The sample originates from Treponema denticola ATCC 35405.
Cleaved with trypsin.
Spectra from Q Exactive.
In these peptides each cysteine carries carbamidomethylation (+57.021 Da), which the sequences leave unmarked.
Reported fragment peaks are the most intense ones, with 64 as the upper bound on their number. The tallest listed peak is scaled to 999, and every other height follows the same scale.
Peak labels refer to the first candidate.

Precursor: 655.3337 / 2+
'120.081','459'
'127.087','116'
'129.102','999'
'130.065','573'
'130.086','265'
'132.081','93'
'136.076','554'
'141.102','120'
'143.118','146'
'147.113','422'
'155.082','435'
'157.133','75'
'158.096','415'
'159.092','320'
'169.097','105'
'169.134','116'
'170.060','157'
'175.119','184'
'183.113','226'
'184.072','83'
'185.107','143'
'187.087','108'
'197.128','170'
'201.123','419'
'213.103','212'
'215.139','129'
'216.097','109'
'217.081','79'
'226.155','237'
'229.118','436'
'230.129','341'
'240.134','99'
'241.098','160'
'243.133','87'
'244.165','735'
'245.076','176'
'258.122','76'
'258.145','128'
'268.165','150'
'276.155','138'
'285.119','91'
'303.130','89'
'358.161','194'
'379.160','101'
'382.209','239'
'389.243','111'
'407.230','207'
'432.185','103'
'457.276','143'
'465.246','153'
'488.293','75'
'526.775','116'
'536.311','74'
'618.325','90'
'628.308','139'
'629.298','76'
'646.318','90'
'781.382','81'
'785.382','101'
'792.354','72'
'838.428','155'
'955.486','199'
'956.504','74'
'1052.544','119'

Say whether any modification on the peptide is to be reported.
None to report.

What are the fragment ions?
{"y1 +K": 147.113, "y2 +P": 244.165, "y3 +Y": 407.230, "y6 +NTY": 785.382, "y8 +GL": 955.486, "y9 +P": 1052.544, "y9 2+": 526.775, "b2 +WA": 258.122, "y1-H2O": 129.102, "y1-NH3": 130.086, "y2-H2O": 226.155, "a2": 230.129, "p-H2O 2+": 646.318, "int(PGL)": 268.165, "int(NTY)": 379.160, "int(PGLN)": 382.209, "immonium Y": 136.076, "immonium W": 159.092}

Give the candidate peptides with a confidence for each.
* WAPGLNTYYPK - 99%

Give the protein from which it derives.
DUF1007 domain-containing protein (TDE_0115, Q73RH3), residues 199 to 209.